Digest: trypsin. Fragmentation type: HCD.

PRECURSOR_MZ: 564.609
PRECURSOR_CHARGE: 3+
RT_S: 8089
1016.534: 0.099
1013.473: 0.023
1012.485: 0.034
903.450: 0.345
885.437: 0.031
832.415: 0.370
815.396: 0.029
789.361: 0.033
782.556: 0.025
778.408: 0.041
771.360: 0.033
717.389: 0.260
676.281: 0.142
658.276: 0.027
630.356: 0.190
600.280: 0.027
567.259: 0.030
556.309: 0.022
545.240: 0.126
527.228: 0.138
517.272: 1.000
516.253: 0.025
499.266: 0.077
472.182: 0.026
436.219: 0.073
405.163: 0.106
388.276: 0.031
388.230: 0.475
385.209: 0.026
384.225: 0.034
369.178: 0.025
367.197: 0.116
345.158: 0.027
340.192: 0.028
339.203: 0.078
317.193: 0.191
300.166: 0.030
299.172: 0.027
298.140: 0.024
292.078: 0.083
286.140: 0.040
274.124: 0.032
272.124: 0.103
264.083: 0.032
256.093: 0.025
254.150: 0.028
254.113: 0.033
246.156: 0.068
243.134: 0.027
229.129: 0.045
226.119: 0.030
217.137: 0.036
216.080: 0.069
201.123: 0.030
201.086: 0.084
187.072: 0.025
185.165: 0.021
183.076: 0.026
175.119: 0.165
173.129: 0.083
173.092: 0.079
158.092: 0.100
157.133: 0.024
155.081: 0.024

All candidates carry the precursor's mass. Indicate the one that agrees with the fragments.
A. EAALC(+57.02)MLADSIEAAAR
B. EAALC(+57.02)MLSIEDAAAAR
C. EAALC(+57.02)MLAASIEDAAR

A; EAALC(+57.02)MLADSIEAAAR. The matched b and y ions number 16 for A, 12 for B and 12 for C.

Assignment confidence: almost certain, 99%
Peak labels: 158.09 is y1-17 | 173.09 is a2 | 173.13 is internal SI-28 | 175.12 is y1 | 183.08 is b2-18 | 187.07 is internal AD | 201.09 is b2 | 201.12 is internal SI | 229.13 is y2-17 | 243.13 is internal IE | 246.16 is y2 | 254.11 is b3-18 | 264.08 is internal C(+57.02)M-28 | 272.12 is b3 | 274.12 is internal LC(+57.02) | 292.08 is internal C(+57.02)M | 300.17 is y3-17 | 317.19 is y3 | 345.16 is internal ALC(+57.02) | 367.20 is b4-18 | 385.21 is b4 | 388.23 is y4 | 405.16 is internal LC(+57.02)M | 499.27 is y5-18 | 517.27 is y5 | 527.23 is b5-18 | 545.24 is b5 | 630.36 is y6 | 676.28 is b6 | 717.39 is y7 | 771.36 is b7-18 | 789.36 is b7 | 815.40 is y8-17 | 832.42 is y8 | 885.44 is y9-18 | 903.45 is y9 | 1016.53 is y10